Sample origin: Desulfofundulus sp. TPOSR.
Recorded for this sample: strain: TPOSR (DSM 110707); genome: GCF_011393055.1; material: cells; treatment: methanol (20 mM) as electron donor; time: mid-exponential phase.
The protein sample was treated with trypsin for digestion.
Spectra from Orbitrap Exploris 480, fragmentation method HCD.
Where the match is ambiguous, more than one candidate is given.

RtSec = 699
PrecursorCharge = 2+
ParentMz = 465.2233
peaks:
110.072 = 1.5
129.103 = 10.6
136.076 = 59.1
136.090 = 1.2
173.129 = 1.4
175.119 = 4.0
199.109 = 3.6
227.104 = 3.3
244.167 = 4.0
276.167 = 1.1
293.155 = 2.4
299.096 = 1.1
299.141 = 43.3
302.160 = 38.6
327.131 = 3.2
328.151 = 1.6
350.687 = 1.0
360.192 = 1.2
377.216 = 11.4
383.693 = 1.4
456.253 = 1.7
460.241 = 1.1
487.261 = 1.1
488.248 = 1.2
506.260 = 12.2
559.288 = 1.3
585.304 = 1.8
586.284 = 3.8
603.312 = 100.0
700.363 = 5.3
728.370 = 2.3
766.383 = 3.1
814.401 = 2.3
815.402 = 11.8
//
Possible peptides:
1) YYPETTR | 99%
PTMs: none | Monoisotopic mass: 928.4290 Da | Bond coverage: 6 of 6 | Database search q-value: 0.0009 | Measured neutral mass: 928.432 Da
Explained peaks:
mz,ion
136.076,Imm-Y
175.119,y1
199.109,int PE-CO
227.104,int PE
276.167,y2
293.155,y5-H2O++
299.141,a2
302.160,y5++
327.131,b2
328.151,int PET
360.192,y3-NH3
377.216,y3
383.693,y6++
488.248,y4-H2O
506.260,y4
585.304,y5-H2O
586.284,y5-NH3
603.312,y5
766.383,y6